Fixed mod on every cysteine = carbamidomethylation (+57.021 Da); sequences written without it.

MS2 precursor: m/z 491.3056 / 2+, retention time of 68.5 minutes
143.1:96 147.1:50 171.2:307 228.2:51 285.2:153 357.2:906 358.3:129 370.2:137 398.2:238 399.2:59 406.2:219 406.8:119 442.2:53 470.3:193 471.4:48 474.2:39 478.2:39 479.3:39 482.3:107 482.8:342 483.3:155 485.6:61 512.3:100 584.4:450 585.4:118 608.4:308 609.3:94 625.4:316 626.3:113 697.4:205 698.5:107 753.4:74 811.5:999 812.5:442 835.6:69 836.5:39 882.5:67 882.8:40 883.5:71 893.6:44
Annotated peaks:
mz,ion
147.1,y1 +K
357.2,y3 +PL
470.3,y4 +I
584.4,y5 +N
697.4,y6 +L
811.5,y7 +N
406.2,y7(2+)
882.5,y8 +A
171.2,b2 +VA
285.2,b3 +N
398.2,b4 +L
512.3,b5 +N
625.4,b6 +I
835.6,b8 +PL
608.4,b6-NH3
143.1,a2
482.3,parent-H2O(2+)
483.3,parent-NH3(2+)
358.3,y3+i
399.2,b4+i
471.4,y4+i
585.4,y5+i
609.3,b6-NH3+i
626.3,b6+i
698.5,y6+i
812.5,y7+i
836.5,b8+i
Proposed peptides:
* VANLNIPLK [firm]
Calculated mass: 980.6019 Da
Protein's organism: Prymnesium parvum
Neutral mass: 980.597 Da

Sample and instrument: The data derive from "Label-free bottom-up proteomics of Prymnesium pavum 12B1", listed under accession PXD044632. The sample derives from Prymnesium parvum. Sample conditions: strain: 12B1; material: lyophilized cell pellet; extract: tryptic peptides (urea/SDS lysate). Digestion enzyme: trypsin. Recorded with CID fragmentation (instrument: Orbitrap Fusion). Fragment tolerance: 0.5 m/z.